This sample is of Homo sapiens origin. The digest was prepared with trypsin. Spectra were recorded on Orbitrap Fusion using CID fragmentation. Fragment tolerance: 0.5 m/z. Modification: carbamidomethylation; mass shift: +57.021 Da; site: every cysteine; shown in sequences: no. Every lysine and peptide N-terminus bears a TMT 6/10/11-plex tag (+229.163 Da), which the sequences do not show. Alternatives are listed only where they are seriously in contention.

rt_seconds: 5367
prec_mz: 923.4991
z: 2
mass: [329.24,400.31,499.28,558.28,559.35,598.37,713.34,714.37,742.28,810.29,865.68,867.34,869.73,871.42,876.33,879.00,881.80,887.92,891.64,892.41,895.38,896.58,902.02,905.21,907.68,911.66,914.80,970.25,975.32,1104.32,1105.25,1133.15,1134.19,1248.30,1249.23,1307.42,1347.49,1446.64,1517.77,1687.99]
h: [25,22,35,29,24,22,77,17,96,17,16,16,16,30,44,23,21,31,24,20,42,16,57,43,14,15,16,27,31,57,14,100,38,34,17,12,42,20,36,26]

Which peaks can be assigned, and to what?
{"b1": 329.24, "b2": 400.31, "b3": 499.28, "y5": 558.28, "b4": 598.37, "b5": 713.34, "b5 iso1": 714.37, "y7": 742.28, "y8": 871.42, "b6": 876.33, "y9": 970.25, "b7": 975.32, "b8": 1104.32, "b8 iso1": 1105.25, "y10": 1133.15, "y10 iso1": 1134.19, "y11": 1248.30, "y11 iso1": 1249.23, "y12": 1347.49, "y13": 1446.64, "y14": 1517.77}

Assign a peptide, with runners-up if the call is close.
VAVVDYVEPSPQGTR, probability 99%

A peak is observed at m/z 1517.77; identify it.
Peak at m/z 1517.77, assigned y14: the last 14 residues (AVVDYVEPSPQGTR), charge 1+.